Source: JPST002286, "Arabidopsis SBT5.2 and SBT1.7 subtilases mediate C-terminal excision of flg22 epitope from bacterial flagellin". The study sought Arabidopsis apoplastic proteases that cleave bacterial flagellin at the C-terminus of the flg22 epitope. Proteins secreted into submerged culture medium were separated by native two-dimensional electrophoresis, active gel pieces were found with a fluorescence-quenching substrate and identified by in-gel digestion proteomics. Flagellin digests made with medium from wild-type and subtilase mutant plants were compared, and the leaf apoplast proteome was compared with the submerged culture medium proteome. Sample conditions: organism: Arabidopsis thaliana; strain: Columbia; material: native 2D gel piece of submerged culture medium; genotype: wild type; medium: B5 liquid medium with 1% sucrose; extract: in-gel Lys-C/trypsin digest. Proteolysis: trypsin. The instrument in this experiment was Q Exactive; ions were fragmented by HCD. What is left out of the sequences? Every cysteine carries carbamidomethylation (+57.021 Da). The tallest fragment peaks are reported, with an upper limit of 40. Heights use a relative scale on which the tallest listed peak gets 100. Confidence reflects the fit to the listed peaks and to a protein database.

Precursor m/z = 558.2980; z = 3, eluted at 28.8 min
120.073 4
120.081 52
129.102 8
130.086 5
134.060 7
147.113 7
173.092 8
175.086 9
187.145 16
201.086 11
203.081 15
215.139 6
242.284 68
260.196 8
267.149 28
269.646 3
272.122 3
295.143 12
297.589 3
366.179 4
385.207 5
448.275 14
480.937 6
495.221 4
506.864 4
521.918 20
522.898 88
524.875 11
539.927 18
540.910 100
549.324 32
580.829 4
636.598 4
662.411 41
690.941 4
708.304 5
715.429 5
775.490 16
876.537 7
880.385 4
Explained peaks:
147.113 y1 +K
260.196 y2 +L
448.275 y4 +ST
549.324 y5 +T
662.411 y6 +L
775.490 y7 +L
876.537 y8 +T
295.143 b2 +FF
366.179 b3 +A
495.221 b4 +E
129.102 y1-H2O
130.086 y1-NH3
580.829 y12-H2O++
708.304 b7-H2O
880.385 b9-H2O
267.149 a2
120.081 F immonium
Proposed peptides:
1. FFAESSGATLLTSTLK (high)
Elemental formula: C76H121N17O25; Precursor mass error: +0.1 ppm; Matched intensity: 38%; Backbone bonds with an ion: 10 of 15; Precursor neutral mass: 1671.872 Da; Stretches of unproven order: S5-A8, S13-T14